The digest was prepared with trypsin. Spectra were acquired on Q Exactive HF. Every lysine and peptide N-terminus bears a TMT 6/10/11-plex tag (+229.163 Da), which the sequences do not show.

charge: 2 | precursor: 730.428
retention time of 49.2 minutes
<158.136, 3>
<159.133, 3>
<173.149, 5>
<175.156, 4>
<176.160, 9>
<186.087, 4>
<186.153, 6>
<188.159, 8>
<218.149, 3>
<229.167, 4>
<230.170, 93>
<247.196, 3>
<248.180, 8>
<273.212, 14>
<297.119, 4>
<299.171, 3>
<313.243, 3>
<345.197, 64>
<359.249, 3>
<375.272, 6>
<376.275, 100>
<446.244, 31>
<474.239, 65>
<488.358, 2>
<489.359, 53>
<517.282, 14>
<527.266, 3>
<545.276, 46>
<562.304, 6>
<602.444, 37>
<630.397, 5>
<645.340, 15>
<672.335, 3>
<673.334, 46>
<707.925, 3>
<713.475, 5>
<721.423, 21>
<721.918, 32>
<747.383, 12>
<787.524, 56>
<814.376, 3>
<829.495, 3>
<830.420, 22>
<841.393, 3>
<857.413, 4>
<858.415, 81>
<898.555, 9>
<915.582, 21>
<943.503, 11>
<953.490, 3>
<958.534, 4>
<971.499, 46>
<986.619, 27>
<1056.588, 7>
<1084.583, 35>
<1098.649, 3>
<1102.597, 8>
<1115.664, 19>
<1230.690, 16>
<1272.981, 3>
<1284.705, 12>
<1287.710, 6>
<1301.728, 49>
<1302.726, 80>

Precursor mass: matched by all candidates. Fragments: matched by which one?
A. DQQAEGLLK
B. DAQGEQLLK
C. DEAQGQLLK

The answer is C.

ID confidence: near certain
Matched peaks:
376.275,y1
489.359,y2
602.444,y3
787.524,y5
915.582,y6
986.619,y7
1115.664,y8
345.197,b1
474.239,b2
545.276,b3
673.334,b4
858.415,b6
971.499,b7
1084.583,b8
359.249,y1-17
713.475,y4-17
898.555,y6-17
527.266,b3-18
841.393,b6-17
953.490,b7-18
446.244,a2
517.282,a3
645.340,a4
830.420,a6
943.503,a7
1056.588,a8
721.423,precursor-18^2
721.918,precursor-17^2
186.087,internal QG
299.171,internal GQL
230.170,intact tag